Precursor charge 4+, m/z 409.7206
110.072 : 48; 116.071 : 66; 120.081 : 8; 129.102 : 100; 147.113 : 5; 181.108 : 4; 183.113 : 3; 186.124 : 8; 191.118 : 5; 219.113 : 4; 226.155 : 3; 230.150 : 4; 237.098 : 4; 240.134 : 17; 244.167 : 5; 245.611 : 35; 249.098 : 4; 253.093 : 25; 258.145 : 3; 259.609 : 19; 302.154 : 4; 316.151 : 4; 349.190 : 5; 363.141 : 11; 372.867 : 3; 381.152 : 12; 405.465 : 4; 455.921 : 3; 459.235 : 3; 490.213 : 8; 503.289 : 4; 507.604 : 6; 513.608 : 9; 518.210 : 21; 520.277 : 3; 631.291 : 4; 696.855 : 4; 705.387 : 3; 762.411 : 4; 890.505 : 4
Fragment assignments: 110.072: Imm-H; 116.071: y1; 120.081: Imm-F; 186.124: int(GK); 191.118: int(AF-CO); 219.113: int(AF); 226.155: y2-H2O; 230.150: int(KT); 240.134: int(EK-H2O); 244.167: y2; 253.093: b2; 258.145: int(EK); 259.609: b4^2; 316.151: b5^2; 349.190: b9^3; 363.141: b3-H2O; 372.867: b10^3; 381.152: b3; 405.465: precursor-NH3^4; 459.235: b8^2; 490.213: a4; 503.289: y9^2; 507.604: b13^3; 518.210: b4; 520.277: y4; 631.291: b5; 696.855: b12^2
Top hit: HDQHLGKTKAFEKP
How sure: 0.99
PTMs: none
Formula: C73H114N22O21
Calculated mass: 1634.8529 Da
Mass error: +0.2 ppm
Explained intensity: 63%
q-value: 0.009
Precursor neutral mass: 1634.853 Da

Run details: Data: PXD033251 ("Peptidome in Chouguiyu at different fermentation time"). Source species: Siniperca chuatsi. Recorded for this sample: material: fermented fish (Chouguiyu); treatment: spontaneous fermentation; time: 8 days fermentation; extract: peptide extract (0.01 M HCl, ethanol deproteinised). Sample preparation did not include digestion with a protease. Instrument: Q Exactive HF (fragmentation by HCD).